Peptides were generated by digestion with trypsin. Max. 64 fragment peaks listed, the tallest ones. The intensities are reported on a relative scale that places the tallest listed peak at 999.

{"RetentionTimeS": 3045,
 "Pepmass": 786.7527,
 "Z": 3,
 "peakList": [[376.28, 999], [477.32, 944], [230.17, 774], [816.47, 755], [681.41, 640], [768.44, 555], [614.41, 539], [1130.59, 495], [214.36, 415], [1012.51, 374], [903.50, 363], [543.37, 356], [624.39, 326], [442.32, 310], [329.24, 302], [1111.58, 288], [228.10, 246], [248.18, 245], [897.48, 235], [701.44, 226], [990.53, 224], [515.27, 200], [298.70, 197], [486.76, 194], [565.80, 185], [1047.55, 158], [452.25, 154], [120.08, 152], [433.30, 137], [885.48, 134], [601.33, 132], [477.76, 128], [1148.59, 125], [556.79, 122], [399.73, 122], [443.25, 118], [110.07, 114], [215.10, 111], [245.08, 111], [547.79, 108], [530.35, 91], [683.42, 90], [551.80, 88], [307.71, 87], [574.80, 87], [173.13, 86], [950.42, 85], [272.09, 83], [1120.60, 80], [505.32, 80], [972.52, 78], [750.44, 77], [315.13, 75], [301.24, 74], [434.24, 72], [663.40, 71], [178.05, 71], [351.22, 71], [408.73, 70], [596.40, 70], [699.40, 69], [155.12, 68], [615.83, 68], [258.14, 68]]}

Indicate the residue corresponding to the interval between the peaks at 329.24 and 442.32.
The separation is 113.08, consistent with leucine or isoleucine (L/I) at residue mass 113.08.

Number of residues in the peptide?
The peptide has 19 residues.

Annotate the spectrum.
376.28 y1 +K[TMT6plex], 477.32 y2 +T, 624.39 y3 +F, 681.41 y4 +G, 768.44 y5 +S, 897.48 y6 +E, 1012.51 y7 +D, 1111.58 y8 +V, 329.24 b1 +[TMT6plex]-V, 442.32 b2 +I, 543.37 b3 +T, 614.41 b4 +A, 701.44 b5 +S, 816.47 b6 +D, 903.50 b7 +S, 990.53 b8 +S, 1047.55 b9 +G, 1148.59 b10 +T, 663.40 y4-H2O, 750.44 y5-H2O, 596.40 b4-H2O, 683.42 b5-H2O, 885.48 b7-H2O, 972.52 b8-H2O, 1130.59 b10-H2O, 301.24 a1, 1120.60 a10, 215.10 internal VD, 245.08 internal DE, 258.14 internal GTV, 120.08 immonium F, 230.17 intact tag

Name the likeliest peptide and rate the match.
1. [TMT6plex]-VITASDSSGTVVDESGFTK[TMT6plex] - 0.99

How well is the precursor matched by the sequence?
Theoretical m/z = 786.7529, thus error = -0.2 ppm.

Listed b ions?
b1, b2, b3, b4, b5, b6, b7, b8, b9 and b10.

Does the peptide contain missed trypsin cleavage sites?
No missed sites.